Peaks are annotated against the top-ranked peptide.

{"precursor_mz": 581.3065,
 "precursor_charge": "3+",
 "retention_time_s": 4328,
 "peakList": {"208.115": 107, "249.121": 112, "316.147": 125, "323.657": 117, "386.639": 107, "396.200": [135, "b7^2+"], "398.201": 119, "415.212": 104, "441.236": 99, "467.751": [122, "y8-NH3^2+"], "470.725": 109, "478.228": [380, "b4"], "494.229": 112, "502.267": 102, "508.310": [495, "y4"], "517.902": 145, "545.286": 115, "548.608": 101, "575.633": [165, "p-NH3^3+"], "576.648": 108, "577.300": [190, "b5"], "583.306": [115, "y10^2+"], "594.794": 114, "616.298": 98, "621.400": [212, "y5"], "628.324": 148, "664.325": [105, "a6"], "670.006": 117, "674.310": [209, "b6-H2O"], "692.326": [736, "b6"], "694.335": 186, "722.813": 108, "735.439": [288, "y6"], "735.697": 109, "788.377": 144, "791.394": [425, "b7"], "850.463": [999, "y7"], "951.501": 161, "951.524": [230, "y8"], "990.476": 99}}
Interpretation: DKAYVDVTDNLTFLK
P(correct): 0.99
Mods: none
Error: +2.4 ppm
Share of listed intensity explained: 62%
Bond coverage: 8 of 14
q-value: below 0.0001
Neutral mass: 1740.898 Da
Stretches of unproven order: D1-Y4, T12-K15

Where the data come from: The sample material stems from Flavobacterium johnsoniae. Conditions of this sample: medium: CYE medium. Digestion was done with trypsin. What were the spectra measured on? timsTOF Pro.